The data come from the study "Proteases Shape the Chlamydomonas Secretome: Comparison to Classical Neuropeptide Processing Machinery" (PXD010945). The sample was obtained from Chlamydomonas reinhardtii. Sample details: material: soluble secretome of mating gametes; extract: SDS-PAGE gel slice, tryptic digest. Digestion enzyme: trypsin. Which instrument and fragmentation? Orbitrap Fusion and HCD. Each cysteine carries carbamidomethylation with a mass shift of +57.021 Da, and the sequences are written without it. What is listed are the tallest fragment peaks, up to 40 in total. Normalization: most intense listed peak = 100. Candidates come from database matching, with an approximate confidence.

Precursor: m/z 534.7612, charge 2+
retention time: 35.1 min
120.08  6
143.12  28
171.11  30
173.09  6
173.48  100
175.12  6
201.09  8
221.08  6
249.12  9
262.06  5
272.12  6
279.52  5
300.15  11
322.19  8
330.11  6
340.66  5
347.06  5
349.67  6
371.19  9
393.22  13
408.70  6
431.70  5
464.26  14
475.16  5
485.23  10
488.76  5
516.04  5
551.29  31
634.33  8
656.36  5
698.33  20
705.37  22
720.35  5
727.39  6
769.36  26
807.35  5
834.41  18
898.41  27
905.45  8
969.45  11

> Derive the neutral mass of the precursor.
That works out to 1067.508 Da: (m/z − 1.00728) × 2.

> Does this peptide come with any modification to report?
Yes - oxidation on M5.

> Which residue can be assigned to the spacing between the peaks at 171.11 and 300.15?
Taking the difference yields 129.04, in agreement with glutamate (E), residue mass 129.04.

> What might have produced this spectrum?
VAEAM(ox)SAAFR
Certainty: firm, 99%

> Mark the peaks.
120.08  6 Imm-F
143.12  28 a2
171.11  30 b2
173.09  6 int. AE-CO
173.48  100 ?
175.12  6 y1
201.09  8 int. AE
221.08  6 ?
249.12  9 ?
262.06  5 ?
272.12  6 int. AEA
279.52  5 ?
300.15  11 b3
322.19  8 y2
330.11  6 ?
340.66  5 y6-H2O++
347.06  5 ?
349.67  6 y6++
371.19  9 b4
393.22  13 y3
408.70  6 ?
431.70  5 ?
464.26  14 y4
475.16  5 ?
485.23  10 y9++
488.76  5 ?
516.04  5 ?
551.29  31 y5
634.33  8 y6-CH4SO
656.36  5 ?
698.33  20 y6
705.37  22 y7-CH4SO
720.35  5 ?
727.39  6 ?
769.36  26 y7
807.35  5 ?
834.41  18 y8-CH4SO
898.41  27 y8
905.45  8 y9-CH4SO
969.45  11 y9

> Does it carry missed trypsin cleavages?
None present.

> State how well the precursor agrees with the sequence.
Against the calculated m/z of 534.7608, the error is +0.8 ppm.

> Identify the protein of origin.
Homoserine kinase (CHLRE_02g082200v5, A0A2K3E0L4), residues 368 to 377 (other genes whose proteins hold it: 2).